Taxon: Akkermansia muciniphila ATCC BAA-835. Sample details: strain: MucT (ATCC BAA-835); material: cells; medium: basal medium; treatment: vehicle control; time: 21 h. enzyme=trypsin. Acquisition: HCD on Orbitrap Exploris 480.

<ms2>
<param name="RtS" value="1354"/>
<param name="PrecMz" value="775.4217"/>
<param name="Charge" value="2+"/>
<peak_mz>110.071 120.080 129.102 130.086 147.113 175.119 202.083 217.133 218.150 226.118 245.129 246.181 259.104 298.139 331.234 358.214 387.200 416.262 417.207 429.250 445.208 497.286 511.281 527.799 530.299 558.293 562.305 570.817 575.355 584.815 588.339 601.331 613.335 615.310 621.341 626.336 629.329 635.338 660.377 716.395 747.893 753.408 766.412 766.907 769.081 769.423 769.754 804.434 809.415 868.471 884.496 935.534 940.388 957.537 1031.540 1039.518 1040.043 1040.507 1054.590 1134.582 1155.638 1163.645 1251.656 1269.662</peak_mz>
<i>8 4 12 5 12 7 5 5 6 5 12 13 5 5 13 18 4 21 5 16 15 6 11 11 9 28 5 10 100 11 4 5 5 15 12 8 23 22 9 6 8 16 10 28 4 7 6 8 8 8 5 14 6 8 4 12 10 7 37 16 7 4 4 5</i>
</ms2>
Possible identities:
  TERLDYLKDQLR: probable, 90%
Modified residues: none | Chemical formula: C67H112N20O22 | Calculated mass: 1548.8260 Da | Mass error: +1.8 ppm | Matched intensity: 18% | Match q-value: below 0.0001 | From protein: Methionine synthase (Amuc_1961, B2UNQ8) | Protein positions: 7-18 | Protein's organism: Akkermansia muciniphila | Measured neutral mass: 1548.829 Da | Residues whose order the peaks leave open: T1-E2, L4-D5, Y6-D9, Q10-L11
Annotation:
  175.119 y1
  416.262 y3
  935.534 y7
  1163.645 y9
  660.377 y10^2+
  387.200 b3
  615.310 b5
  1134.582 b9
  766.412 prec-H2O^2+
  766.907 prec-NH3^2+